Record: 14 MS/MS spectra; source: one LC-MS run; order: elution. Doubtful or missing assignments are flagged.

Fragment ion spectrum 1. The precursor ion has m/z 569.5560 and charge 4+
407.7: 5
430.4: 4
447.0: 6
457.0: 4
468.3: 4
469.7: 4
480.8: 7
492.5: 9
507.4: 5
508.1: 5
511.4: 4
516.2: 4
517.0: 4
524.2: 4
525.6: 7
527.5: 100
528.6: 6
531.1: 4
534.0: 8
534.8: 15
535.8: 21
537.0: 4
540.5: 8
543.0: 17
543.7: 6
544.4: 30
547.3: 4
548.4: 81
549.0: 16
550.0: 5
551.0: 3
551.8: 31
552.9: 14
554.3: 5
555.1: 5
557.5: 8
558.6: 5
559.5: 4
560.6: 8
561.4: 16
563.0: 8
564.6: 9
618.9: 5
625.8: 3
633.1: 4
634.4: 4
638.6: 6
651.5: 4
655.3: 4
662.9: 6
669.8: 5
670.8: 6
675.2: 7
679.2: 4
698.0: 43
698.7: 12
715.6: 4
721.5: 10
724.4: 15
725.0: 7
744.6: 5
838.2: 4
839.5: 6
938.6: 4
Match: LASQAKPAAVAAENE[Carbamidomethyl]EIGAHIK
Estimated confidence: 20%
Alternative assignments: LASQAKPAAVAAENEE[Carbamidomethyl]IGAHIK [20%]; LASQAKPAAVAAE[Carbamidomethyl]NEEIGAHIK [20%]; [Carbamidomethyl]-LASQAKPAAVAAENEEIGAHIK [5%]
Peak identities, taking the likeliest candidate: 527.5 = y15³⁺; 698.0 = y20³⁺; 721.5 = y21³⁺; 540.5 = b12²⁺; 468.3 = y4

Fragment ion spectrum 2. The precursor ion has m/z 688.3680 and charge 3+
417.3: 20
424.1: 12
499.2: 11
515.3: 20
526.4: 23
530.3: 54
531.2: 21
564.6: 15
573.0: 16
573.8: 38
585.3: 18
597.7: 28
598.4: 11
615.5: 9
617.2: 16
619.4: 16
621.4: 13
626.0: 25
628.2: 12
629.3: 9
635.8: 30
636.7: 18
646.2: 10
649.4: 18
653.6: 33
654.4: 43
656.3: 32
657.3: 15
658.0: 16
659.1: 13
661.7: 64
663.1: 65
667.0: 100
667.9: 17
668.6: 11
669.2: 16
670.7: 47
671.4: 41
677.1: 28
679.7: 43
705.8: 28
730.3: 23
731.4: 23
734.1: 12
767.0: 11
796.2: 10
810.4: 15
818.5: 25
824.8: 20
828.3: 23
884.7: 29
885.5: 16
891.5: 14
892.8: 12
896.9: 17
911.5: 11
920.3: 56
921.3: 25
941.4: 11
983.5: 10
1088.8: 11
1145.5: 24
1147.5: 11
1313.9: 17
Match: no peptide assigned

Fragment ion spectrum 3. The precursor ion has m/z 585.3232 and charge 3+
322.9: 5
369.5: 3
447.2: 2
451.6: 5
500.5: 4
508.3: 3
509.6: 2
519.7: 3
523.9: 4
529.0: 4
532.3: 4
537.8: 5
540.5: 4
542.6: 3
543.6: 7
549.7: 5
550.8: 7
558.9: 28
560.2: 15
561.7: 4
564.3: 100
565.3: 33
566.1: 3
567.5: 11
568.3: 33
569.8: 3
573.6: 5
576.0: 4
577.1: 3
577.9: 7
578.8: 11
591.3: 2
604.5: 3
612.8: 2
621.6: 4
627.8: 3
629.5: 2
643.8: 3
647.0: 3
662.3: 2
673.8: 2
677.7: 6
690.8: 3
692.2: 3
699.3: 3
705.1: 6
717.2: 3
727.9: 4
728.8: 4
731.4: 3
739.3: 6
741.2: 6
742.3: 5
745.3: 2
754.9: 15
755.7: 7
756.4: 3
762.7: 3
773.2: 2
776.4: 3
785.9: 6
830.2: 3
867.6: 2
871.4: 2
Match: [Carbamidomethyl]-SRVLPELEEIREAR
Estimated confidence: 65%
Peak identities: 754.9 = b12²⁺; 739.3 = b6

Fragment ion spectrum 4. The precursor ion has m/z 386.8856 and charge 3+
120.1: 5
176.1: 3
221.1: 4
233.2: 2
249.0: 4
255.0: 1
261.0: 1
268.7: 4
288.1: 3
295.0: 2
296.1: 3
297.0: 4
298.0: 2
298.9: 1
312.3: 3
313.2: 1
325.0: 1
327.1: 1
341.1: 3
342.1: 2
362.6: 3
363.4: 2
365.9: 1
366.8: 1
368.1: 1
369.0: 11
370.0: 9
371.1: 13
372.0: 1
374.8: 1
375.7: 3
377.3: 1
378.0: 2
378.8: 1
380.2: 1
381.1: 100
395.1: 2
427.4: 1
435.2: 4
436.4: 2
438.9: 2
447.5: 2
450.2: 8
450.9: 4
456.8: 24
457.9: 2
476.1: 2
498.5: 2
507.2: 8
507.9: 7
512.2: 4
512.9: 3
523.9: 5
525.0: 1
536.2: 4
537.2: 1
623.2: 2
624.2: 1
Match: [Carbamidomethyl]-AHPLFTFLR
Estimated confidence: 50%
Alternative assignments: AH[Carbamidomethyl]PLFTFLR [15%]
Peak identities, taking the likeliest candidate: 381.1 = precursor-H2O³⁺; 120.1 = immonium F; 435.2 = y3; 268.7 = y4²⁺; 536.2 = y4; 362.6 = b6²⁺; 288.1 = y2; 312.3 = b5²⁺; 623.2 = b5; 537.2 = y4 13C

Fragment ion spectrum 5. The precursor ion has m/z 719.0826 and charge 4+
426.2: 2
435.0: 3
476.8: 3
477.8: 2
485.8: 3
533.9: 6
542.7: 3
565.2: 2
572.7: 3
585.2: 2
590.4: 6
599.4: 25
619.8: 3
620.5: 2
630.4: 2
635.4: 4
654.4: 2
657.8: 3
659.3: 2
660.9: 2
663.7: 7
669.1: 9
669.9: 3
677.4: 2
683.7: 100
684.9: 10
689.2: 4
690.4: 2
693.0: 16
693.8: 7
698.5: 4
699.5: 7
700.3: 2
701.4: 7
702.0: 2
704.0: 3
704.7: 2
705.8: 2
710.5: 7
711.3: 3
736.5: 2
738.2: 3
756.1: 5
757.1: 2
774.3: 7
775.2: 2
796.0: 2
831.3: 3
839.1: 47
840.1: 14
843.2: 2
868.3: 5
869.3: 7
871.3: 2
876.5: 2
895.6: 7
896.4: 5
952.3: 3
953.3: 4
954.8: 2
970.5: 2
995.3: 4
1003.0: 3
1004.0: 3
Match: THSDSDILTNIEDPSSH[Carbamidomethyl]VPEFSSSSK
Estimated confidence: 25%
Alternative assignments: THSDSDILTNIED[Carbamidomethyl]PSSHVPEFSSSSK [10%]
Peak identities, taking the likeliest candidate: 839.1 = y15²⁺; 599.4 = b11²⁺; 669.1 = y18³⁺; 869.3 = b8; 774.3 = y14²⁺; 868.3 = y8

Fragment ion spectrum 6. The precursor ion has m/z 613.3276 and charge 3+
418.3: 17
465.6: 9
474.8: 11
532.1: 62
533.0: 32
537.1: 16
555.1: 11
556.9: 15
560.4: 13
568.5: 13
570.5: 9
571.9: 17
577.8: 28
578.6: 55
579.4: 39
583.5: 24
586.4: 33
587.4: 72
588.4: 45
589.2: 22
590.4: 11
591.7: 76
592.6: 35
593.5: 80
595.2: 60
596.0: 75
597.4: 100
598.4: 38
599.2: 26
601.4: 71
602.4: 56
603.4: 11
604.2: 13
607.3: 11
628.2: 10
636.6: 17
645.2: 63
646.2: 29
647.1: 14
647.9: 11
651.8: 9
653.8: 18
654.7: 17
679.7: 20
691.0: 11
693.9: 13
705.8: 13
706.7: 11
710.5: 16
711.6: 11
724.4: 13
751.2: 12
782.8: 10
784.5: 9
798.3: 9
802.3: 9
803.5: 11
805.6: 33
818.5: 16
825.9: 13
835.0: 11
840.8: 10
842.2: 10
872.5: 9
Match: [Carbamidomethyl]-ASTLHLQTGNLLNWGR
Estimated confidence: 30%
Alternative assignments: ASTLH[Carbamidomethyl]LQTGNLLNWGR [5%]
Peak identities, taking the likeliest candidate: 597.4 = b11²⁺; 645.2 = y5; 532.1 = y4; 646.2 = y5 13C; 418.3 = y3; 636.6 = y11²⁺; 872.5 = y7

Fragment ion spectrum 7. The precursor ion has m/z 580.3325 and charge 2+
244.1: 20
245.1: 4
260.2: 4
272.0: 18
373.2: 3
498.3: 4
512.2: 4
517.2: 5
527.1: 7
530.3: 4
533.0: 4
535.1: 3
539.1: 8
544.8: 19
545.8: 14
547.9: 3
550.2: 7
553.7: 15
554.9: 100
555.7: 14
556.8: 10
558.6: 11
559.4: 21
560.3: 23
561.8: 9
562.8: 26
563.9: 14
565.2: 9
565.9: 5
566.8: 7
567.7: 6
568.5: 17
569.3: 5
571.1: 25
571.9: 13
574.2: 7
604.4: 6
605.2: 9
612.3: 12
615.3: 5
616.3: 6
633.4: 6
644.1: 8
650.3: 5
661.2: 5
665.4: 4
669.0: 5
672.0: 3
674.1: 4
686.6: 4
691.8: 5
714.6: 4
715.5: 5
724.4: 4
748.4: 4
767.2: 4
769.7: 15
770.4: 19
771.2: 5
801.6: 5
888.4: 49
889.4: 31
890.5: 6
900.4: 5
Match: D[Carbamidomethyl]VSSVELLLK
Estimated confidence: 35%
Alternative assignments: [Carbamidomethyl]-DVSSVELLLK [30%]
Peak identities, taking the likeliest candidate: 888.4 = y8; 889.4 = y8 13C; 244.1 = a2; 272.0 = b2; 801.6 = y7; 615.3 = y5; 900.4 = b8; 260.2 = y2; 373.2 = y3

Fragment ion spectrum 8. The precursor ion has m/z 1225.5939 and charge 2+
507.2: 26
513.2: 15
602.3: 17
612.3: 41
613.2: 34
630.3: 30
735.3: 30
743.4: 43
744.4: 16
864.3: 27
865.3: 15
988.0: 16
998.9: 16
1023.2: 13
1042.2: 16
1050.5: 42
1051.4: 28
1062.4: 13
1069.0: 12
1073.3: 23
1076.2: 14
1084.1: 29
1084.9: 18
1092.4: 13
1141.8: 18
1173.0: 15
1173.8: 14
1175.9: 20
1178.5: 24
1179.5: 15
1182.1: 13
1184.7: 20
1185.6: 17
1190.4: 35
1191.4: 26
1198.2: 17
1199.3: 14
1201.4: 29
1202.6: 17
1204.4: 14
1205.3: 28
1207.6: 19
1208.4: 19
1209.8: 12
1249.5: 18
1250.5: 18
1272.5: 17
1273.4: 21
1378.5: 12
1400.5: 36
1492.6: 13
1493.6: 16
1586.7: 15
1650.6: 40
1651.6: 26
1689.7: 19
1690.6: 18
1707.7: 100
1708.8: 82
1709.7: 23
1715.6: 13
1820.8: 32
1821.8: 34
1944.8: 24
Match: [Carbamidomethyl]-LLC[Carbamidomethyl]SVIGGTDQAQWEDITGTTK
Estimated confidence: 75%
Peak identities: 1707.7 = y16; 1708.8 = y16 13C; 743.4 = b6; 1050.5 = y9; 612.3 = b5-H2O; 1650.6 = y15; 1400.5 = b13; 1821.8 = y17 13C; 1820.8 = y17; 735.3 = y7; 630.3 = b5; 1201.4 = b11; 1084.1 = y20²⁺; 1051.4 = y9 13C; 864.3 = y8; 507.2 = y5; 1651.6 = y15 13C; 1178.5 = y10; 1073.3 = b10; 1689.7 = y16-H2O; 1249.5 = y11; 1690.6 = y16-H2O 13C; 1272.5 = b12; 602.3 = a5 or y6-H2O; 1202.6 = b11 13C; 744.4 = b6 13C; 513.2 = b4-H2O; 865.3 = y8 13C; 1179.5 = y10 13C; 1586.7 = b14; 1492.6 = y13; 1715.6 = b15

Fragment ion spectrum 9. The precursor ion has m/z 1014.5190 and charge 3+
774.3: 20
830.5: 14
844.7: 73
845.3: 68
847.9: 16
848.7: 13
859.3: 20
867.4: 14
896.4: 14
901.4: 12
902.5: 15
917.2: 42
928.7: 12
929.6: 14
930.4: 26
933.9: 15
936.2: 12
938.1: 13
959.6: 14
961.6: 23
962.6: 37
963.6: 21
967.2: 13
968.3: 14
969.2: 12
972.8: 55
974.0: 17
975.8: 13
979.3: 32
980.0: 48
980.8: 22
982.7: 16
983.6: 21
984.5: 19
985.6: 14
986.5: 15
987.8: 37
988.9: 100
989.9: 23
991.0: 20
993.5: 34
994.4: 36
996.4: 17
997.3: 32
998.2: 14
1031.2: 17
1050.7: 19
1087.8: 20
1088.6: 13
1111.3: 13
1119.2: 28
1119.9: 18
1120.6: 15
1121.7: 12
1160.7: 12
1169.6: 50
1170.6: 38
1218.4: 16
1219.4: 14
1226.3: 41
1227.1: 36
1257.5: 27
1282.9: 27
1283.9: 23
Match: YEALLLTHETSIRYLQEIYNSNNQK with an M+1 precursor
Estimated confidence: 80%
Peak identities: 1169.6 = y19²⁺ or b19²⁺; 1226.3 = y20²⁺ or b20²⁺; 1119.2 = y18²⁺; 1282.9 = y21²⁺; 1087.8 = b18²⁺; 1050.7 = y17²⁺; 1031.2 = b17²⁺; 902.5 = b15²⁺; 867.4 = y7

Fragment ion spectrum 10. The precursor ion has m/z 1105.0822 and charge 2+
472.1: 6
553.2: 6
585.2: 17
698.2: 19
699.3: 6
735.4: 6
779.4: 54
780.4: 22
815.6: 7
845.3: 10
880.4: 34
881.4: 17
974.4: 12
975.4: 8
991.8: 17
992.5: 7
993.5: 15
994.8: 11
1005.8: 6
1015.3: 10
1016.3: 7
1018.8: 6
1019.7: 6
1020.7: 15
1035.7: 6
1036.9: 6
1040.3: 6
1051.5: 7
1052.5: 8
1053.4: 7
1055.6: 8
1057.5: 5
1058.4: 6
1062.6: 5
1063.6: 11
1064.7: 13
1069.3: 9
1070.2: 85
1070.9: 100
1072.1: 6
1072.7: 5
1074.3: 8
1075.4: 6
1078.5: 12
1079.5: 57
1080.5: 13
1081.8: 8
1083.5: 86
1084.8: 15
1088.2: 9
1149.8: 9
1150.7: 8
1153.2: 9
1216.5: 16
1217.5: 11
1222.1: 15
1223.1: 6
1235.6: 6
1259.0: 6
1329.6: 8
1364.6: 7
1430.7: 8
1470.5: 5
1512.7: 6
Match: [Carbamidomethyl]-VADELLFEELLTPEGAHIR
Estimated confidence: 65%
Peak identities: 779.4 = y7; 880.4 = y8; 780.4 = y7 13C; 698.2 = b6; 881.4 = y8 13C; 585.2 = b5; 991.8 = y17²⁺; 1216.5 = b10; 993.5 = y9; 974.4 = b8; 1217.5 = b10 13C; 845.3 = b7; 1430.7 = b12; 1329.6 = b11; 1364.6 = y12; 553.2 = y5; 472.1 = b4; 1235.6 = y11; 699.3 = b6 13C

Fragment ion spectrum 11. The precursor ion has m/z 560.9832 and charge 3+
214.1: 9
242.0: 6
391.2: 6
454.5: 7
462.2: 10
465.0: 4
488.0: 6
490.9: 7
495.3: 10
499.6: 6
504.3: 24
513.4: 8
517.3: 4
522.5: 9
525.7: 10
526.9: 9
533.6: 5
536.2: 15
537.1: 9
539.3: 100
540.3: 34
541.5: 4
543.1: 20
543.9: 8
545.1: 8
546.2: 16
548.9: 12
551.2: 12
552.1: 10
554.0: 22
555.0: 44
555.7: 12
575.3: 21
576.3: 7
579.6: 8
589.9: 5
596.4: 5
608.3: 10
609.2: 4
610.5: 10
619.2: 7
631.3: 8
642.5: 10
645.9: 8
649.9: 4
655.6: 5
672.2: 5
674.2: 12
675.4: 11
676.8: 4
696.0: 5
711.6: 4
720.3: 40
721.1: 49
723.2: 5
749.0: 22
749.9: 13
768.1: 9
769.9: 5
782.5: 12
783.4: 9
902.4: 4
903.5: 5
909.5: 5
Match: [Carbamidomethyl]-ALTGHLEEVVLAMLK
Estimated confidence: 55%
Alternative assignments: ALTGH[Carbamidomethyl]LEEVVLAMLK [10%]
Peak identities, taking the likeliest candidate: 555.0 = precursor-H2O³⁺; 720.3 = y13²⁺; 504.3 = b9²⁺; 554.0 = b10²⁺; 575.3 = y5; 674.2 = y6; 462.2 = y4; 495.3 = b9-H2O²⁺; 610.5 = b11²⁺; 214.1 = a2; 768.1 = b14²⁺ or y14-H2O²⁺; 645.9 = b12²⁺; 576.3 = y5 13C; 242.0 = b2; 391.2 = y3; 902.4 = y8

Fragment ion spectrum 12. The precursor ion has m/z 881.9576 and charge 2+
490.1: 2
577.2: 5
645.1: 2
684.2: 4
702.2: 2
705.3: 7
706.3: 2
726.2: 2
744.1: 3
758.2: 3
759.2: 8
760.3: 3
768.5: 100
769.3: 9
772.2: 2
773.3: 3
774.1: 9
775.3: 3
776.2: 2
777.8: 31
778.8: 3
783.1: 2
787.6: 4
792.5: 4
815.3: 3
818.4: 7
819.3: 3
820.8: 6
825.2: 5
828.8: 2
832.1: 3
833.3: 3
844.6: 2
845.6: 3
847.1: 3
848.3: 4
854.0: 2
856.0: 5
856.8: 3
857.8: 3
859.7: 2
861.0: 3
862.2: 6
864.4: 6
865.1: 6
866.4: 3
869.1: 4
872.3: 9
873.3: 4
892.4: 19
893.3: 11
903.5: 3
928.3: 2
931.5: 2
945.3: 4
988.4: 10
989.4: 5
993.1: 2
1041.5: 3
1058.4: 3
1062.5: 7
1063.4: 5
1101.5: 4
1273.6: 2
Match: [Carbamidomethyl]-GSLDTMLGLLQSDLSR
Estimated confidence: 30%
Alternative assignments: GSLDTM[Carbamidomethyl]LGLLQSDLSR [5%]
Peak identities, taking the likeliest candidate: 988.4 = y9; 705.3 = y6; 818.4 = y7; 577.2 = y5; 989.4 = y9 13C; 1101.5 = y10; 775.3 = b7; 819.3 = y7 13C; 1058.4 = b10; 931.5 = y8; 706.3 = y6 13C; 1273.6 = b12

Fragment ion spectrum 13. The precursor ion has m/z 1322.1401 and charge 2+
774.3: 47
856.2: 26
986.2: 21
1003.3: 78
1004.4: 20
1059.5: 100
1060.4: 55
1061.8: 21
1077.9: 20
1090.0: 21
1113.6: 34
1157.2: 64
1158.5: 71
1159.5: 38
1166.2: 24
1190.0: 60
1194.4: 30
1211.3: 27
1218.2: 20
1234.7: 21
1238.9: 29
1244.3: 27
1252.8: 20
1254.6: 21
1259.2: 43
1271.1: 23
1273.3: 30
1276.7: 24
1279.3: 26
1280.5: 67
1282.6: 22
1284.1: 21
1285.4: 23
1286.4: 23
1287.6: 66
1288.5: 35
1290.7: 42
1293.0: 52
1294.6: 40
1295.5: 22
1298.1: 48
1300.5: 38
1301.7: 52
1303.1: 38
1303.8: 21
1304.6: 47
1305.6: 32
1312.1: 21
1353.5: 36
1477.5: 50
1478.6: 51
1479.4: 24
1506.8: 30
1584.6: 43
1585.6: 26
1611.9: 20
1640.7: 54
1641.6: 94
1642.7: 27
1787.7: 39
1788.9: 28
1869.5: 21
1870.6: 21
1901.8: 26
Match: [Carbamidomethyl]-ASDSPIDLFYGDFVGDISEAVIQK
Estimated confidence: 25%
Alternative assignments: ASD[Carbamidomethyl]SPIDLFYGDFVGDISEAVIQK [10%]
Peak identities, taking the likeliest candidate: 1059.5 = y10; 1641.6 = b15; 1003.3 = b9; 1158.5 = y11; 1157.2 = y21²⁺; 1060.4 = y10 13C; 1640.7 = y15; 1478.6 = y14 13C; 1477.5 = y14; 774.3 = y7; 1584.6 = b14; 1787.7 = y16; 1159.5 = y11 13C; 1113.6 = y20²⁺; 1788.9 = y16 13C; 1642.7 = b15 13C; 1585.6 = b14 13C; 856.2 = b8; 1004.4 = b9 13C

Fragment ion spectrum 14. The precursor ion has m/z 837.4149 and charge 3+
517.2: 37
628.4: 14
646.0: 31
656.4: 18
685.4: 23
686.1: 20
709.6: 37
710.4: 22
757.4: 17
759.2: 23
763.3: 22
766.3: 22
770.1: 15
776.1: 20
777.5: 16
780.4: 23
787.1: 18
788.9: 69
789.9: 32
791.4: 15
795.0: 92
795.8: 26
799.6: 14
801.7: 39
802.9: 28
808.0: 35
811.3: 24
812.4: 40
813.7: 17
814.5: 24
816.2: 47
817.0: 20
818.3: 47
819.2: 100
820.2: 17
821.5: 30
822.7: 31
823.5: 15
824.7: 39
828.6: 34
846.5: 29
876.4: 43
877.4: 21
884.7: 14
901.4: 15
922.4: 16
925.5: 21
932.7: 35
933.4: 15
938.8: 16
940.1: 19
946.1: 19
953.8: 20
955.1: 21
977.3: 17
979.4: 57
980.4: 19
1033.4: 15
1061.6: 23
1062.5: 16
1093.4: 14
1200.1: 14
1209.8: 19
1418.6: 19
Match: unassigned

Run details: Peptides were generated by digestion with trypsin. The fragmentation method was CID. The fragment scans are low resolution (about ±0.5 m/z).